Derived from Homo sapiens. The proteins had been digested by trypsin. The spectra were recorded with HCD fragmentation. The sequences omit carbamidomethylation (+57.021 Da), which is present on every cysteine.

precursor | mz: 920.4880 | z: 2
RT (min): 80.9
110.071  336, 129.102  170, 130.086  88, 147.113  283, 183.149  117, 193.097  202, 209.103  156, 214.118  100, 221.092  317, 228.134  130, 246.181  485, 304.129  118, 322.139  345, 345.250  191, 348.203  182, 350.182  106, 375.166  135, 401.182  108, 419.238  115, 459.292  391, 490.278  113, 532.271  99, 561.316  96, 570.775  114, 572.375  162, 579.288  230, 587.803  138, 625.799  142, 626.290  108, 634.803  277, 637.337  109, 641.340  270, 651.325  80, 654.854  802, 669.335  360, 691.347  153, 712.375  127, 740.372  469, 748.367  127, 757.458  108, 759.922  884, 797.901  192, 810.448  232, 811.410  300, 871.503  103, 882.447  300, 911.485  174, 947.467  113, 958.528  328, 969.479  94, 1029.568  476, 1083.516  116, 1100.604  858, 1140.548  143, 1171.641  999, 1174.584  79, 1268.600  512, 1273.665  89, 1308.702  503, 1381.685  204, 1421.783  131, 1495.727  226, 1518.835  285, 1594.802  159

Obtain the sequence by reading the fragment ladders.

The precursor ion (m/z 920.4880, charge 2+) has a neutral mass of 1838.961 Da.

Start at 19.018 (water plus a proton) and follow the y series from the C-terminus:
y1 147.113: +128.095 = K
y2 246.181: +99.068 = V
y3 345.250: +99.069 = V
y4 459.292: +114.042 = N
y5 572.375: +113.083 = L/I
y7 757.458: +185.083 = maybe A + N, or G + Q; order not shown
y8 871.503: +114.045 = N
y9 958.528: +87.025 = S
y10 1029.568: +71.040 = A
y11 1100.604: +71.036 = A
y12 1171.641: +71.037 = A
y13 1308.702: +137.061 = H
y14 1421.783: +113.081 = L/I
y15 1518.835: +97.052 = P
Delta (MH+ - last y): 321.13 = a stretch that the mass alone does not identify

b-ion series, N-terminus onward, starting at 1.007 (a proton):
b2 221.092: +220.085 = maybe G + Y; order not shown
b3 322.139: +101.047 = T
b5 532.271: +210.132 = maybe L/I + P; order not shown
b6 669.335: +137.064 = H
b7 740.372: +71.037 = A
b8 811.410: +71.038 = A
b9 882.447: +71.037 = A
b10 969.479: +87.032 = S
b11 1083.516: +114.037 = N
b12 1140.548: +57.032 = G
b13 1268.600: +128.052 = Q
b14 1381.685: +113.085 = L/I
b15 1495.727: +114.042 = N
b16 1594.802: +99.075 = V
Between the last b ion and the whole peptide (MH+ - H2O): 227.16 = maybe A + R, or K + V; order not shown

Combined: <220.085>TPLHAAASNGQLNVVK. These steps give only the mass of each gap. Leu and Ile weigh the same, so both are written L.

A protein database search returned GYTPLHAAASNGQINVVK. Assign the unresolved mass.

- GY: calculated 220.085, observed 220.085
Calculated mass 1838.964 Da; observed 1838.961 Da.

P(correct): 0.99
Peak identities: 110.071 (imm H) | 129.102 (y1-18) | 130.086 (y1-17) | 147.113 (y1) | 193.097 (a2) | 209.103 (int(HA)) | 214.118 (int(NV)) | 221.092 (b2) | 228.134 (int(IN)) | 246.181 (y2) | 304.129 (b3-18) | 322.139 (b3) | 345.250 (y3) | 348.203 (int(PLH)) | 401.182 (b4-18) | 419.238 (int(PLHA)) | 459.292 (y4) | 490.278 (int(PLHAA)) | 532.271 (b5) | 561.316 (int(PLHAAA)) | 570.775 (b12^2+) | 572.375 (y5) | 625.799 (b13-18^2+) | 626.290 (b13-17^2+) | 634.803 (b13^2+) | 641.340 (a6) | 651.325 (b6-18) | 654.854 (y13^2+) | 669.335 (b6) | 691.347 (b14^2+) | 712.375 (a7) | 740.372 (b7) | 748.367 (b15^2+) | 757.458 (y7) | 759.922 (y15^2+) | 797.901 (b16^2+) | 810.448 (y16^2+) | 811.410 (b8) | 871.503 (y8) | 882.447 (b9) | 911.485 (parent-18^2+) | 958.528 (y9) | 969.479 (b10) | 1029.568 (y10) | 1083.516 (b11) | 1100.604 (y11) | 1140.548 (b12) | 1171.641 (y12) | 1268.600 (b13) | 1308.702 (y13) | 1381.685 (b14) | 1421.783 (y14) | 1495.727 (b15) | 1518.835 (y15) | 1594.802 (b16)